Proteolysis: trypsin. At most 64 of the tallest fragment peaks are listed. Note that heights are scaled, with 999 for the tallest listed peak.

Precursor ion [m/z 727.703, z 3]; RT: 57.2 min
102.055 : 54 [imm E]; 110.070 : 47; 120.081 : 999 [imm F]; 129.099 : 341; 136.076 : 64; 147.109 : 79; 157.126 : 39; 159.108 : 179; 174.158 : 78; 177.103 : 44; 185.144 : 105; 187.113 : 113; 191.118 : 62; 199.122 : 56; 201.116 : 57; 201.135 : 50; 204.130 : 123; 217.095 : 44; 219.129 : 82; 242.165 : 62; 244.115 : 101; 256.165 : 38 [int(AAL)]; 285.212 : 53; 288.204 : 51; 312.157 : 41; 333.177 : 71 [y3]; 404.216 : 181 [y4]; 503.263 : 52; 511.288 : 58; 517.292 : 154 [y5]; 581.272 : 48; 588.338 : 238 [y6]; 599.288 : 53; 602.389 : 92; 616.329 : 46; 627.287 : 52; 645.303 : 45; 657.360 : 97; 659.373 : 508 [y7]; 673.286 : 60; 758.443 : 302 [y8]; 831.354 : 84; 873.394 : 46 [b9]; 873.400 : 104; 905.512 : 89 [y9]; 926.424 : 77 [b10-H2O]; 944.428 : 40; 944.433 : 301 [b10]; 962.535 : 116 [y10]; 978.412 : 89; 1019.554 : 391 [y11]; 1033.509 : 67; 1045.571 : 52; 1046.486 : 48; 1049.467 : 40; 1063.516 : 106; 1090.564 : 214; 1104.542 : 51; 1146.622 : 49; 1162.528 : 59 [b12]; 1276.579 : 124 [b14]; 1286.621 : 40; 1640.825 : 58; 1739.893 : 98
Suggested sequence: IKDTN[+0.9840]GAGDAFAGGFVAALAEGK 85%
Modified residues: deamidation on N5
Chemical formula: C96H149N25O33
Monoisotopic mass: 2180.0750 Da
Observed mass: 2180.087 Da
Residues the ladder does not order: I1-D9, F11-A12, E21-K23